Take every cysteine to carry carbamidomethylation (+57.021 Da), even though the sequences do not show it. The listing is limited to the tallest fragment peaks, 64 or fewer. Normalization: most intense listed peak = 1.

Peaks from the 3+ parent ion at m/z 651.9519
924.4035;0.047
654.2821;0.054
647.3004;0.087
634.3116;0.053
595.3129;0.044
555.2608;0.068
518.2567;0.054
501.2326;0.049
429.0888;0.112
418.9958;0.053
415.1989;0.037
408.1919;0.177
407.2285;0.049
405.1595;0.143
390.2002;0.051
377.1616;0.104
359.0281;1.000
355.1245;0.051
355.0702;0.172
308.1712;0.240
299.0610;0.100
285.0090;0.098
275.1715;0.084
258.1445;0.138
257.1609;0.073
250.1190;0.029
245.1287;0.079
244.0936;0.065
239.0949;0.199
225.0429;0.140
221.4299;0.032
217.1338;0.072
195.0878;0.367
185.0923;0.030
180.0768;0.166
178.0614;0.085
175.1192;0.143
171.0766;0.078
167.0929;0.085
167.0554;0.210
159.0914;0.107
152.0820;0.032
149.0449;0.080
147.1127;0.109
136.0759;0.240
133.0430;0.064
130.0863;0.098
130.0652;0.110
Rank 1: GHLWCSTTSNYEQDQK
Probability correct: 0.99
Theoretical neutral mass: 1952.8323 Da; Backbone bonds with an ion: 9 of 15; Protein: Fibronectin (FN1, Q28377); Position in protein: 382-397; Cleavage: one end was not made by the enzyme; Residues whose order the peaks leave open: G1-H2, W4-C5, S6-S9, N10-Y11
Peak labels:
- y1-NH3, 130.0863
- imm(C(cam)), 133.0430
- imm(Y), 136.0759
- y1, 147.1127
- imm(W), 159.0914
- a2, 167.0929
- b2, 195.0878
- y2-H2O, 257.1609
- y2-NH3, 258.1445
- y2, 275.1715
- b3, 308.1712
- y3, 390.2002
- y4-NH3, 501.2326
- y4, 518.2567
- y5, 647.3004
- b5, 654.2821
- y7, 924.4035

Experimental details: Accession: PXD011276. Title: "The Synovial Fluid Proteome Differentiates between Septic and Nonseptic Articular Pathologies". Sample species: Equus caballus. The digesting enzyme was trypsin. MS/MS acquired on Q Exactive.